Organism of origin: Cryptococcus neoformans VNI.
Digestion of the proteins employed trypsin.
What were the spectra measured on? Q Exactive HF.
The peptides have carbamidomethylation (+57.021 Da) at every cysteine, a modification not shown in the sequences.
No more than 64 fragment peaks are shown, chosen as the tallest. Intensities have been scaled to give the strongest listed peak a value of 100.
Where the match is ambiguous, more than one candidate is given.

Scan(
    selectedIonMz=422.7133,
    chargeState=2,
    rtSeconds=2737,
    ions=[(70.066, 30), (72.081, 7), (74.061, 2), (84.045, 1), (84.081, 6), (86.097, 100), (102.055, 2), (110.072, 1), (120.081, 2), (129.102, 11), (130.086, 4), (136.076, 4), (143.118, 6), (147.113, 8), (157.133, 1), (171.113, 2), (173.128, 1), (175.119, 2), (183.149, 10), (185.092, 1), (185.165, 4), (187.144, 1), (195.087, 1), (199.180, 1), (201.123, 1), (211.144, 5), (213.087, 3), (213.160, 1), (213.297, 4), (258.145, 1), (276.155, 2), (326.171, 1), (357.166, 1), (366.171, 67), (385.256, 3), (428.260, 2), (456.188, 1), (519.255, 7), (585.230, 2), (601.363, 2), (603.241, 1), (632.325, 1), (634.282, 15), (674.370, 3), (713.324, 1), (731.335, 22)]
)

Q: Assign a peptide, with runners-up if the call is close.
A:
1. LPDGWEK [99%]

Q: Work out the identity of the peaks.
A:
* 86.097 = L/I immonium
* 366.171 = y6++
* 70.066 = P immonium
* 731.335 = y6
* 634.282 = y5
* 129.102 = y1-H2O
* 183.149 = a2
* 147.113 = y1
* 519.255 = y4
* 84.081 = K-NH3 immonium
* 211.144 = b2
* 130.086 = y1-NH3
* 213.087 = int(PD)
* 585.230 = int(PDGWE)
* 102.055 = E immonium
* 276.155 = y2
* 713.324 = y6-H2O
* 84.045 = E-H2O immonium
* 456.188 = int(PDGW)
* 185.092 = int(PD-CO)
* 326.171 = b3
* 258.145 = y2-H2O
* 357.166 = y6-H2O++

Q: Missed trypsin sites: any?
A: None present.

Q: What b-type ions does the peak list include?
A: b2 and b3.

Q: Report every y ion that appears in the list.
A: y1, y2, y4, y5 and y6.

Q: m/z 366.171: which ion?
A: The peak at m/z 366.171 comes from y6++, that is, the last 6 residues (PDGWEK), charge 2+.